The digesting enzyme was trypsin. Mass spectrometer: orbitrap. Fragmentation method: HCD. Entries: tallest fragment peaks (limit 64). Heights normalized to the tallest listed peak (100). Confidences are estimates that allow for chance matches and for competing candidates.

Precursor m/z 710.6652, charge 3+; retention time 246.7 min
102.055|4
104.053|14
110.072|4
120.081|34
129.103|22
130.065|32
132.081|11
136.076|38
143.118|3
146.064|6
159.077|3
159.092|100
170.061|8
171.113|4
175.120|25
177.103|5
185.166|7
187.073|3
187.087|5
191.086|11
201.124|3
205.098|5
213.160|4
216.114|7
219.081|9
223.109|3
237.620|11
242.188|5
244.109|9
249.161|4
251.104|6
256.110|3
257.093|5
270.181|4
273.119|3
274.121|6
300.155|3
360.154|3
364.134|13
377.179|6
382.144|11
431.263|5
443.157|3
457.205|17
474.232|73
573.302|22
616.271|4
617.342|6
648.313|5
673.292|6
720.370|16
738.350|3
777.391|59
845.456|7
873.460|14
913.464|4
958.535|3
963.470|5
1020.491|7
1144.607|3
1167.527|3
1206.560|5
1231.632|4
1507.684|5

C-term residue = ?
That is arginine (R).

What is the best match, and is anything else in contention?
MSYLKN(deam)WGEGWGFVPSDR
Probability correct: 0.90
Alternatives: none

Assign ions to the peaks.
175.120 = y1 | 377.179 = y3 | 474.232 = y4 | 237.620 = y4²⁺ | 573.302 = y5 | 720.370 = y6 | 777.391 = y7 | 963.470 = y8 | 1020.491 = y9 | 1206.560 = y11 | 219.081 = b2 | 382.144 = b3 | 738.350 = b6 | 1167.527 = b10 | 273.119 = y2-NH3 | 360.154 = y3-NH3 | 457.205 = y4-NH3 | 364.134 = b3-H2O | 191.086 = a2 | 159.077 = internal GE-CO | 177.103 = internal GF-CO | 187.073 = internal GE | 205.098 = internal GF | 216.114 = internal WG-CO | 223.109 = internal SY-CO | 242.188 = internal LK | 244.109 = internal WG | 251.104 = internal SY | 102.055 = E immonium | 104.053 = M immonium | 120.081 = F immonium | 136.076 = Y immonium | 159.092 = W immonium

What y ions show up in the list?
y1, y3, y4, y5, y6, y7, y8, y9 and y11.

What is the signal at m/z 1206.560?
The peak at m/z 1206.560 comes from y11, that is, the last 11 residues (GEGWGFVPSDR), charge 1+.